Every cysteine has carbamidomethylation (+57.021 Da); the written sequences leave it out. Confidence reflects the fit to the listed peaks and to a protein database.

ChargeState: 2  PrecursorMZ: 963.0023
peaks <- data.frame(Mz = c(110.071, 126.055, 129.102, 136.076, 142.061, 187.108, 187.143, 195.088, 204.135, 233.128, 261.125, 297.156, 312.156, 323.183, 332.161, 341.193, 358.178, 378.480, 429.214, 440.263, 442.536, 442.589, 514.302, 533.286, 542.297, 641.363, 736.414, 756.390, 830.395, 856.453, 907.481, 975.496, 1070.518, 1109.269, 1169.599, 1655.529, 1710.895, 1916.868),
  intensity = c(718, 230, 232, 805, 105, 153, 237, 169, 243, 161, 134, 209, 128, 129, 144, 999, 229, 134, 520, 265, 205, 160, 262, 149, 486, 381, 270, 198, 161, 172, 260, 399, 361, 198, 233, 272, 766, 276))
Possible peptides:
#1 DVPPYALVYGNPAQVHGK (99%)
Elemental formula: C89H133N23O25
Theoretical neutral mass: 1923.9843 Da
Mass error: +3.0 ppm
Share of listed intensity explained: 75%
Protein: N-acetyltransferase (wbpD, A0A0B7GTW9)
Location: 138-155
Neutral mass: 1923.990 Da
Residues whose order the peaks leave open: D1-V2, P4-L7, G10-N11, P12-Q14, G17-K18
Peak annotations: imm(H) = 110.071, y1-H2O = 129.102, imm(Y) = 136.076, a2 = 187.108, internal HG = 195.088, y2 = 204.135, internal PY-CO = 233.128, internal PY = 261.125, internal PAQ = 297.156, b3 = 312.156, y3-H2O = 323.183, internal PYA = 332.161, y3 = 341.193, internal PPY = 358.178, internal PPYA = 429.214, y4 = 440.263, internal PAQVH = 533.286, internal PPYAL = 542.297, internal PPYALV = 641.363, y7 = 736.414, b7 = 756.390, y9 = 907.481, y10 = 1070.518, y11 = 1169.599, y16 = 1710.895

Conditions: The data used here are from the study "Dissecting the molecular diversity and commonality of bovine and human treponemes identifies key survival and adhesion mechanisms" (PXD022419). Recorded for this sample: material: cell pellet. The proteins were cleaved with trypsin. Instrument of acquisition: Q Exactive.